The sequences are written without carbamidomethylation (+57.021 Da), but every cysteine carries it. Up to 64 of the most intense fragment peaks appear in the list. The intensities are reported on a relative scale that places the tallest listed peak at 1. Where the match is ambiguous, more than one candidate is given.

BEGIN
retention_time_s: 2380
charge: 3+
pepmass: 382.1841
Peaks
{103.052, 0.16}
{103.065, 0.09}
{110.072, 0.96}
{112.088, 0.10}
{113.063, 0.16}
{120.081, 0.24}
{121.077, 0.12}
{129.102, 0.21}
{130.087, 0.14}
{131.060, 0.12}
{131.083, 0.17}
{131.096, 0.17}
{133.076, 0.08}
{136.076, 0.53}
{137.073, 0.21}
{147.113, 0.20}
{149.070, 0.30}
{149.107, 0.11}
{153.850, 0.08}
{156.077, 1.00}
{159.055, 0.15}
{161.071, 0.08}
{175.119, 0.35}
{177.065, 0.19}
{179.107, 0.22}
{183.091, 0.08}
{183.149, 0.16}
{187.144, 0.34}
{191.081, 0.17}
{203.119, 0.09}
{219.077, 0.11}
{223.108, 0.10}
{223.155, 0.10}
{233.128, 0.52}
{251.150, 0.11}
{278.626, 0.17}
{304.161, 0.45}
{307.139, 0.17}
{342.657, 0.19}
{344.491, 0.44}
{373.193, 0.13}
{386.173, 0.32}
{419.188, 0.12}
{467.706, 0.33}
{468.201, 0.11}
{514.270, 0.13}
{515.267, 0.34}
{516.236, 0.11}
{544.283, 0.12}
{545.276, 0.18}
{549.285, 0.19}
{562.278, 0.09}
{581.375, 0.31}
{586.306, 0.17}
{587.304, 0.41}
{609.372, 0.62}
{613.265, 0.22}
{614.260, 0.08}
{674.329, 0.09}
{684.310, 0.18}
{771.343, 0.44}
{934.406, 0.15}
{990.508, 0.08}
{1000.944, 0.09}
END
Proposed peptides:
#1 LPYSAGHDER (99%)
Modifications: none | Formula: C49H73N15O17 | Calculated mass: 1143.5309 Da | Explained intensity: 38% | Cleavages seen: 9 of 9 | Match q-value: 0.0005 | Measured neutral mass: 1143.530 Da | Residues the ladder does not order: none
Ions assigned: 175.119 [y1] | 304.161 [y2] | 419.188 [y3] | 278.626 [y4²⁺] | 613.265 [y5] | 307.139 [y5²⁺] | 684.310 [y6] | 342.657 [y6²⁺] | 771.343 [y7] | 386.173 [y7²⁺] | 934.406 [y8] | 467.706 [y8²⁺] | 516.236 [y9²⁺] | 344.491 [y9³⁺] | 514.270 [b5-H2O] | 183.149 [a2] | 110.072 [imm H] | 112.088 [imm R-NH3] | 136.076 [imm Y]

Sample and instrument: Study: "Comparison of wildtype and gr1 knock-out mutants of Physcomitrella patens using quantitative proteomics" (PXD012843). Organism: Physcomitrium patens. Sample conditions: material: protonema; treatment: low light; mixed genotypes: wild type background (plastid roGFP2 sensor line) and gr1 knockout. The digest was prepared with trypsin. Run on Q Exactive, fragmented with HCD.